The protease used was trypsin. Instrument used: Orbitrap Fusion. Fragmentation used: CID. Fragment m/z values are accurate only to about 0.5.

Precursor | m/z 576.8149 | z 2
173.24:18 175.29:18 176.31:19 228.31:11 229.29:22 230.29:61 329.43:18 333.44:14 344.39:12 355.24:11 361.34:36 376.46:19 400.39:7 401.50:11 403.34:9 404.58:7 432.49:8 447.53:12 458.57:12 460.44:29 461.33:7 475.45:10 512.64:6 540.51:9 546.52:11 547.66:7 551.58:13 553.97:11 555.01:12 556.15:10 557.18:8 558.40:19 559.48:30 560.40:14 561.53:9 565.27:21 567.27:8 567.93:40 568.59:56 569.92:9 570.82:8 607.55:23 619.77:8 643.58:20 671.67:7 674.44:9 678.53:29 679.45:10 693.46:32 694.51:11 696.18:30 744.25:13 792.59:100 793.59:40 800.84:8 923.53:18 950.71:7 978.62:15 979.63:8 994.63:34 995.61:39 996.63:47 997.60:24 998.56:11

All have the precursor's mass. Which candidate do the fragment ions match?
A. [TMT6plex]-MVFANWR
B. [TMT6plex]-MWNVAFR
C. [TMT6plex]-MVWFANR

Best fit: A

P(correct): 0.95
Assignments: 175.29 is y1, 333.44 is a1, 361.34 is y2 or b1, 432.49 is a2, 460.44 is b2, 461.33 is b2 M+1, 475.45 is y3, 546.52 is y4, 567.93 is precursor-H2O^2+, 607.55 is b3, 678.53 is b4, 679.45 is b4 M+1, 693.46 is y5, 694.51 is y5 M+1, 792.59 is y6, 793.59 is y6 M+1, 950.71 is a6, 978.62 is b6, 979.63 is b6 M+1